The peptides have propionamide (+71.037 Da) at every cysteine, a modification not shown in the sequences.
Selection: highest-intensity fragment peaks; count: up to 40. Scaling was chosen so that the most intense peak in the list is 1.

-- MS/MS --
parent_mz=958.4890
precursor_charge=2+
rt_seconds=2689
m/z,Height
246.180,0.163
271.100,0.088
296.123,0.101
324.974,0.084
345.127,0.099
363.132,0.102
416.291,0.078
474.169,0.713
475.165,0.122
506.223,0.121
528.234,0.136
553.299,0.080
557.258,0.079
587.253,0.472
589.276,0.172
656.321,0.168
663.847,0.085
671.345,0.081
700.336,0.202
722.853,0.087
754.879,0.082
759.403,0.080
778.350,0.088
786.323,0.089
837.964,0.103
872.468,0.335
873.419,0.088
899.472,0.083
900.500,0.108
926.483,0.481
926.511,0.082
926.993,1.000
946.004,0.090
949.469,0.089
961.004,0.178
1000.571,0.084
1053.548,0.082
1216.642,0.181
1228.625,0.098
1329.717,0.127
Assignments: y2 +VK (246.180), y4 +AV (416.291), y8 (872.468), y9 +K (1000.571), y11 +SE (1216.642), y12 +I (1329.717), b4 (474.169), b5 +L (587.253), b6 +I (700.336), parent-18(2+) (949.469), internal-PETEA (528.234)
Candidate sequences:
- [Formyl]-EGMQLISEKPETEAVVK (40%)
Observed mass: 1914.963 Da

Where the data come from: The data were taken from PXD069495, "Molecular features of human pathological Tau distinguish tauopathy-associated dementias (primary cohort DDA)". This sample is of Homo sapiens origin. Recorded for this sample: material: cerebral cortex; clinical group: chronic traumatic encephalopathy; extract: sarkosyl-insoluble fraction. Digestion: trypsin. Acquired on timsTOF Pro.